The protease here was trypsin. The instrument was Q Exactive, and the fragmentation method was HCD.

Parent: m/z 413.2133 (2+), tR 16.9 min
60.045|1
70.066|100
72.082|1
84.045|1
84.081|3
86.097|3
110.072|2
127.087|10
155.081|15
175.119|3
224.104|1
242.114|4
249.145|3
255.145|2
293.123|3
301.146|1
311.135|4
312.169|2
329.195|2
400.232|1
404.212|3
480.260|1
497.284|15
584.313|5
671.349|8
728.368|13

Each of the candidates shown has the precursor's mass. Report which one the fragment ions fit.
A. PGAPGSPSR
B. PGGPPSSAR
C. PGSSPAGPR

Option C. Matched b and y ion counts: 4 for A, 4 for B and 10 for C.

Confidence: very high
Fragment matches: S immonium at 60.045; P immonium at 70.066; a2 at 127.087; b2 at 155.081; y1 at 175.119; b3-H2O at 224.104; b3 at 242.114; y5++ at 249.145; y2-NH3 at 255.145; b4-H2O at 311.135; y3-NH3 at 312.169; y3 at 329.195; y4 at 400.232; parent-H2O++ at 404.212; y5-NH3 at 480.260; y5 at 497.284; y6 at 584.313; y7 at 671.349; y8 at 728.368